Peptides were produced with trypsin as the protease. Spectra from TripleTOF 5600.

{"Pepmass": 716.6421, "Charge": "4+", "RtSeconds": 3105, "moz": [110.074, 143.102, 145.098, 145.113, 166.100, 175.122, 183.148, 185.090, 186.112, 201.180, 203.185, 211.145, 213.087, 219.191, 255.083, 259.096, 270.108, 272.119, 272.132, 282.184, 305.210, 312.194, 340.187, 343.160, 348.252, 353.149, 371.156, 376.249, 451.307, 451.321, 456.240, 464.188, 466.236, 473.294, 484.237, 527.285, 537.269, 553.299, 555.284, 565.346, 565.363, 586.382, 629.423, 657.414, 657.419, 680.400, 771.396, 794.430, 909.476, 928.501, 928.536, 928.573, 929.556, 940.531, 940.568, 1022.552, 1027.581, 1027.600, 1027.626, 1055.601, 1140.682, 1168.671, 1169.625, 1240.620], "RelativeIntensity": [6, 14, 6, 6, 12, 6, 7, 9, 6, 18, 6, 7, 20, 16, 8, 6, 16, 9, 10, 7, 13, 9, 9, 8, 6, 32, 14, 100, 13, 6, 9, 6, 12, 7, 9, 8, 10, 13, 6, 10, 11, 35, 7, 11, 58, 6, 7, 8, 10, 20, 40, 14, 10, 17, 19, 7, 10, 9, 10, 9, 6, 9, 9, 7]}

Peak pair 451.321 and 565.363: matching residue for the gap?
The step is 114.042; asparagine (N) has residue mass 114.043 and matches it.

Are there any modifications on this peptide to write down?
Yes - an iTRAQ 8-plex tag on the N-terminus and an iTRAQ 8-plex tag on K22.

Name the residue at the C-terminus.
Lysine, symbol K.

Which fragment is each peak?
451.321 (y1+ +K(itraq8)); 565.363 (y2+ +N); 680.400 (y3+ +D); 794.430 (y4+ +N); 909.476 (y5+ +D); 1022.552 (y6+ +L); 1169.625 (y7+ +F); 376.249 (b1+ +(itraq8)-A); 473.294 (b2+ +P); 586.382 (b3+ +I); 657.419 (b4+ +A); 928.536 (b7+ +VGD); 1027.600 (b8+ +V); 1140.682 (b9+ +I); 348.252 (a1+); 270.108 (internal PDG); 343.160 (internal LDN); 371.156 (internal PDGT); 484.237 (internal PDGTL); 553.299 (internal PIAVGD); 305.210 (cleaved tag)

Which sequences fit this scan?
(itraq8)-APIAVGDVIPDGTLAFLDNDNK(itraq8)
Certainty: 99%

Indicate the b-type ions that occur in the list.
b1, b2, b3, b4, b7, b8 and b9.